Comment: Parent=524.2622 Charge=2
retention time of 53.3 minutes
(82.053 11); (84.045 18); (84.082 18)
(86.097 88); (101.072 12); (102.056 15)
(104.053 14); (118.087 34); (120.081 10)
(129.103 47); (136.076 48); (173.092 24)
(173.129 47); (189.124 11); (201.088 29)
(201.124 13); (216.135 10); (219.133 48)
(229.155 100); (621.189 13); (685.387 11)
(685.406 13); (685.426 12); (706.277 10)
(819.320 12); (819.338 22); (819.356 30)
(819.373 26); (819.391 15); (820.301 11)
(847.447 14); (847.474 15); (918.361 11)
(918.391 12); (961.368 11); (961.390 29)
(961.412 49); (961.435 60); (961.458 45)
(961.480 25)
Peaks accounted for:
imm E-H2O 84.05
imm L/I 86.10
imm E 102.06
imm M 104.05
y1+ 118.09
a2+ 173.09
y2+ 189.12
b2+ 201.09
y7+ 847.45
Candidates: {"AEEERMIAV": "40%"}
Measured neutral mass: 1046.510 Da

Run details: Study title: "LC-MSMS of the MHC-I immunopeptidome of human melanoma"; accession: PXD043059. Sample: Homo sapiens. Experimental condition: extract: MHC class I immunoprecipitated peptides. Keep in mind that nobody digested this sample with a protease before measuring it. Instrument = orbitrap.